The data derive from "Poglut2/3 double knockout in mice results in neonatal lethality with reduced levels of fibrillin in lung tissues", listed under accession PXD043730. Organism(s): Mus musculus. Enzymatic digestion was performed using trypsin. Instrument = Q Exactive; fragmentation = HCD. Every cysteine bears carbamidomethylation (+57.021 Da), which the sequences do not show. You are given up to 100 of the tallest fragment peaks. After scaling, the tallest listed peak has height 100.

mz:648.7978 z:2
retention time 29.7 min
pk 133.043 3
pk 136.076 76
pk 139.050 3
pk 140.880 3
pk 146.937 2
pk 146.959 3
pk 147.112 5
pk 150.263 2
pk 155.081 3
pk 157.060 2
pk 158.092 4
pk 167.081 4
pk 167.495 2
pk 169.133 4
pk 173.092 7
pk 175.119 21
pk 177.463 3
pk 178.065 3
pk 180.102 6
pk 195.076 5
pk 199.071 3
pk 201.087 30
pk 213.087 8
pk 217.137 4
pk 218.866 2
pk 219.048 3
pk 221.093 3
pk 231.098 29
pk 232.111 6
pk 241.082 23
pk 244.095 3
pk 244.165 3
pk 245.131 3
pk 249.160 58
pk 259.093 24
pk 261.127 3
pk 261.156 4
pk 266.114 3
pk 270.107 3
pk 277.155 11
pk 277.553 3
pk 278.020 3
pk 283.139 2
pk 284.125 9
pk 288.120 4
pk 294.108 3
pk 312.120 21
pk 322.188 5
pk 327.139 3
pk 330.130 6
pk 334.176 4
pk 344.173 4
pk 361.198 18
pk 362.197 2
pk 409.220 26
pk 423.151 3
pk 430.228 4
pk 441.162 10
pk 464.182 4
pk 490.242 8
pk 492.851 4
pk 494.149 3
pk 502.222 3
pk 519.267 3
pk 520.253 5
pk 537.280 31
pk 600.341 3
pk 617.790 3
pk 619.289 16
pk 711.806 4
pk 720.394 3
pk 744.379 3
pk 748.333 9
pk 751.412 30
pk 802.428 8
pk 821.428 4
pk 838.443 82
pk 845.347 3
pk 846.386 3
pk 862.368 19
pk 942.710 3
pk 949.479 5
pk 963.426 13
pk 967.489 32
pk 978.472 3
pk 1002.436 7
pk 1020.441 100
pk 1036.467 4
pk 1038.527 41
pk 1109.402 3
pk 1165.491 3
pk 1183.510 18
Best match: LYGTNEEEWR, 99%
Elemental formula: C57H81N15O20; Precursor error: +2.2 ppm; Matched intensity: 39%; Bond coverage: 9 of 9; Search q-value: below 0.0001; Protein: Procathepsin L (Ctsl, P06797); Residues: 39-48; Measured neutral mass: 1295.581 Da; Residues whose order the peaks leave open: none
Annotation: Y immonium at 136.076; y1-NH3 at 158.092; y1 at 175.119; a2 at 249.160; b2 at 277.155; b3 at 334.176; y2-NH3 at 344.173; y2 at 361.198; y3 at 490.242; y4 at 619.289; y5 at 748.333; y6-NH3 at 845.347; y6 at 862.368; y7 at 963.426; y8-H2O at 1002.436; y8 at 1020.441; y9-H2O at 1165.491; y9 at 1183.510
Likely also present: EEAESTLQSFR (2+), giving b2 at 259.093; y2 at 322.188; b3 at 330.130; y3 at 409.220; y4 at 537.280; y6 at 751.412; y7 at 838.443; y8 at 967.489; y9 at 1038.527